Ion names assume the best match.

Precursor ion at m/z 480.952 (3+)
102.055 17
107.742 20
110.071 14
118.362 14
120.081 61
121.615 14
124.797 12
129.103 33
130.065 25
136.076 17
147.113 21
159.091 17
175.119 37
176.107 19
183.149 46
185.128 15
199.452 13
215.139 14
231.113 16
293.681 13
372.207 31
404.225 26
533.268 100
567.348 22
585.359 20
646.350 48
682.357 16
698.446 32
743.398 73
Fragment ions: y1 at 175.12, y3 at 404.23, y4 at 533.27, y5 at 646.35, y6 at 743.40, y6^2 at 372.21, b5 at 585.36, b6 at 698.45, b5-H2O at 567.35, int(IT) at 215.14, imm. E at 102.06
Sequences that fit:
  KIEITLPIETQR: confident
Chemical formula: C64H113N17O20; Theoretical neutral mass: 1439.8348 Da; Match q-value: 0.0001; Precursor neutral mass: 1439.834 Da; Order not shown by the fragments: K1-T5, T10-Q11

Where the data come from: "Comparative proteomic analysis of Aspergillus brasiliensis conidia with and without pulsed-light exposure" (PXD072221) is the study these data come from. Species: Aspergillus brasiliensis CBS 101740. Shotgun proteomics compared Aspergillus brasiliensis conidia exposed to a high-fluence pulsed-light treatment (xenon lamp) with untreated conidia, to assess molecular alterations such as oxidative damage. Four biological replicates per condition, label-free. Sample details: strain: CBS 101740; material: conidia; treatment: untreated control; dose: 0 J/cm2. The protease used was trypsin. The instrument in this experiment was Q Exactive HF.